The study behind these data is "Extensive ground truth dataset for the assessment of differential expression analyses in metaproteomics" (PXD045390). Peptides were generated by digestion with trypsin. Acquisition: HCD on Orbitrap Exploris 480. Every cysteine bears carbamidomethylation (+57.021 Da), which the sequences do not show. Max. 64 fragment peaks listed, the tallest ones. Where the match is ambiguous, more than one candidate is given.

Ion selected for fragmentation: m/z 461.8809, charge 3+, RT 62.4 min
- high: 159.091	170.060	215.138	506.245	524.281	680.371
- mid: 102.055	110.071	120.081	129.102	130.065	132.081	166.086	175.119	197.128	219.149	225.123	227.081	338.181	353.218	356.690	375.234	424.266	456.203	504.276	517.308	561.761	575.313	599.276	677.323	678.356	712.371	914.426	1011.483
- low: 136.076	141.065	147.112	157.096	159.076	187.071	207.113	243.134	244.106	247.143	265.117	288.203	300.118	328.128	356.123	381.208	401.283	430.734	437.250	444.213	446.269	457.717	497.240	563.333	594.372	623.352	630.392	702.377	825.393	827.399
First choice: WGEPSDHAESIR (99%)
Modifications: none | Formula: C59H86N18O21 | Theoretical neutral mass: 1382.6215 Da | Error: -0.4 ppm | Matched intensity: 37% | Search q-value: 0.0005 | Peptide ends: one end was not made by the enzyme
Fragment annotation: 506.25 y9²⁺; 159.09 immonium W; 575.31 y5; 175.12 y1; 110.07 immonium H; 599.28 y11²⁺; 504.28 y4; 712.37 y6; 561.76 y10-H2O²⁺; 1011.48 y9; 356.69 y6²⁺; 375.23 y3; 456.20 parent-NH3³⁺; 914.43 y8; 102.06 immonium E; 497.24 y9-H2O²⁺; 457.72 y8²⁺; 300.12 int(PSD); 244.11 b2; 827.40 y7; 288.20 y2